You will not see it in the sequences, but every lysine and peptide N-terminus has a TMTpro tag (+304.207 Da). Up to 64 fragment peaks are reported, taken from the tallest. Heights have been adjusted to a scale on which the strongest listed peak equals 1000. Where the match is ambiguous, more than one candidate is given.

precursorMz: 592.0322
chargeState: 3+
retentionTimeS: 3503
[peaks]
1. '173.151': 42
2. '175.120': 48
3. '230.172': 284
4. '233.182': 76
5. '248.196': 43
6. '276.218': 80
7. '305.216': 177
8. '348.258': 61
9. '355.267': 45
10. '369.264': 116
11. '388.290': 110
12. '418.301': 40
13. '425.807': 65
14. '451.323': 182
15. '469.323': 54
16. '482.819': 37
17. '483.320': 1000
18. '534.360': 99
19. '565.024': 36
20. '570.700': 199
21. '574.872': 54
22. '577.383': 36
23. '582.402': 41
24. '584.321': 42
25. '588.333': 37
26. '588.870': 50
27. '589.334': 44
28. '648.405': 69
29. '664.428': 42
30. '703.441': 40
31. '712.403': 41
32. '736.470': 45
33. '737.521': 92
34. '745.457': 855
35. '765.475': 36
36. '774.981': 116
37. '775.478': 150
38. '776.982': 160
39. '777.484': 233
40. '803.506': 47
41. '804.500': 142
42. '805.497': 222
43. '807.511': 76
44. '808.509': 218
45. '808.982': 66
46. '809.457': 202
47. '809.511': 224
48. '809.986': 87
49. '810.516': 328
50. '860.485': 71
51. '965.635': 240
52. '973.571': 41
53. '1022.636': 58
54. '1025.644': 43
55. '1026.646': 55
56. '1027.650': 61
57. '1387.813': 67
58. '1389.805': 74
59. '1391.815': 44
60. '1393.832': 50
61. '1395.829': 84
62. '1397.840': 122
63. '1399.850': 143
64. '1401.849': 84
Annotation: tag ion = 305.216; b1²⁺ = 369.264; b2²⁺ = 425.807; y1 = 451.323; b3²⁺ = 483.320; y2-CH4SO = 534.360; p-CH4SO³⁺ = 570.700; b5²⁺ = 588.870; y3-CH4SO = 648.405; y3 = 712.403; b1 = 737.521; y4-CH4SO = 745.457; y4 = 809.457; y5-CH4SO = 860.485; b3 = 965.635; y6-CH4SO = 973.571
Assignment: KIDPNM(+15.99)K, 0.99
Precursor error: +6.0 ppm | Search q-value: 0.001 | Organism: Mus musculus | Observed mass: 1773.075 Da | Order not fixed by the main ion series: none

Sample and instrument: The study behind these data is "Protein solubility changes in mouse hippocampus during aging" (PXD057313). Source species: Mus musculus. Protease: trypsin. The mass spectrometer used was Orbitrap Exploris 480, with HCD as the fragmentation method.